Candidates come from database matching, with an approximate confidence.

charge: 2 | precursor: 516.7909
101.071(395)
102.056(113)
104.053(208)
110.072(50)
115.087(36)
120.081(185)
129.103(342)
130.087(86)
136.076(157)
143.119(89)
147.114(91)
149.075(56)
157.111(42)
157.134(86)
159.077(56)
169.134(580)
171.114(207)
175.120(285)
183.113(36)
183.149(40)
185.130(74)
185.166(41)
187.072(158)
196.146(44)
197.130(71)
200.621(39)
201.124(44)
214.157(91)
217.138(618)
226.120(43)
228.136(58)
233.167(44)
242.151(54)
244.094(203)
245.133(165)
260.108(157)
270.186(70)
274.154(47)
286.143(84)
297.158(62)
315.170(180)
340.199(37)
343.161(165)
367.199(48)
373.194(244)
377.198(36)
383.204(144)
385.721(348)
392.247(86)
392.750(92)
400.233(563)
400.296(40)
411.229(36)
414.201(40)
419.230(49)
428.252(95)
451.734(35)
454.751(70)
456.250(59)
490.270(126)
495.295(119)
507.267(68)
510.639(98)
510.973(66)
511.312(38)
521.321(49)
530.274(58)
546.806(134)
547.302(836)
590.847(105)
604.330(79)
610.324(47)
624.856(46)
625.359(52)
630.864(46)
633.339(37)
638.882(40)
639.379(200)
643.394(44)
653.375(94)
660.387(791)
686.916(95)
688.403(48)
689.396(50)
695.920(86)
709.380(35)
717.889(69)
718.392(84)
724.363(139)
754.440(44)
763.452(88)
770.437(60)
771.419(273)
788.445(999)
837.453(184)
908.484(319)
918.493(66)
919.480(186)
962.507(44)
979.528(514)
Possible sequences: {"LMQIFPQR": 0.99}
PTMs: none
Elemental formula: C47H77N13O11S
Mass error: +8.3 ppm
Source protein: Large ribosomal subunit protein uL13 (rplM, A0A8S0XVB5)
Location: 92-99
Measured neutral mass: 1031.567 Da
Residues whose order the peaks leave open: P6-Q7
Annotated peaks: 175.120 y1 | 400.233 y3 | 547.302 y4 | 274.154 y4^2 | 660.387 y5 | 788.445 y6 | 919.480 y7 | 245.133 b2 | 373.194 b3 | 633.339 b5 | 157.111 y1-H2O | 383.204 y3-NH3 | 530.274 y4-NH3 | 771.419 y6-NH3 | 451.734 y7-NH3^2 | 217.138 a2 | 101.071 immonium Q | 104.053 immonium M | 120.081 immonium F
Probably mixed in: IGEGVIAALNDKGYK [z=3] - 147.114 y1 | 171.114 b2 | 367.199 y3 | 456.250 b5 | 495.295 y4 | 610.324 y5 | 724.363 y6 | 837.453 y7 | 908.484 y8 | 979.528 y9

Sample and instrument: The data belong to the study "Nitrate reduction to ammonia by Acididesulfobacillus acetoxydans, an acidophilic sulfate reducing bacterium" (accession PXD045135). The sample was taken from Acididesulfobacillus acetoxydans. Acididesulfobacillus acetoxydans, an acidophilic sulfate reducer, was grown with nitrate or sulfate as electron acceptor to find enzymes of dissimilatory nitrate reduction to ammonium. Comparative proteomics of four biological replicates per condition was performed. The sample: strain: DSM 29876; material: cells; medium: anoxic basal medium with glycerol and yeast extract; time: mid-exponential phase; treatment: nitrate as electron acceptor (20 mM nitrate). Protease for the digest: trypsin. The peptide ions were fragmented by HCD; the mass spectrometer was Orbitrap Exploris 480.